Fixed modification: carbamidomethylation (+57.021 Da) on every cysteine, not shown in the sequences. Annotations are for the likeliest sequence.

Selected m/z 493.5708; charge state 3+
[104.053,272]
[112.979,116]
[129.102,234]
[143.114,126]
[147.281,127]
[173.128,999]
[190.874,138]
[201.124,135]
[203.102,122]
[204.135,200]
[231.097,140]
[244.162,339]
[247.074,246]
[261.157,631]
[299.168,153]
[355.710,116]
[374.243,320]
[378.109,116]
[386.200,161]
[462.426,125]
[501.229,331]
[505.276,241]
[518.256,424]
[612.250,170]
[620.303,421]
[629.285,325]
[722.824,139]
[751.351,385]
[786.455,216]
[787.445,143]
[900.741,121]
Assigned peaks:
- 204.135: y2 +GK
- 261.157: y3 +G
- 374.243: y4 +L
- 505.276: y5 +M
- 620.303: y6 +D
- 751.351: y7 +M
- 386.200: b4
- 501.229: b5 +D
- 629.285: b6 +Q
- 129.102: y1-H2O
- 247.074: int. MD
- 104.053: imm. M
Peptide: KGEADQVMDMLGGK, firm, 99%
Chemical formula: C60H103N17O22S2
Monoisotopic mass: 1477.6905 Da
Precursor mass error: +0.0 ppm
Cleavages seen: 9 of 13
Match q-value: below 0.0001
Protein's organism: Streptococcus pneumoniae
Measured neutral mass: 1477.691 Da
Residues the ladder does not order: K1-A4, G13-K14

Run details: The study's record names Streptococcus pneumoniae TIGR4 and Streptococcus pneumoniae D39. Experimental condition: strain: TIGR4; genotype: wild type; material: cell lysate; extract: size-exclusion fractions 4-5, >10 kDa, SDS-PAGE band. The proteins underwent trypsin digestion. Instrument for these spectra: Q Exactive HF.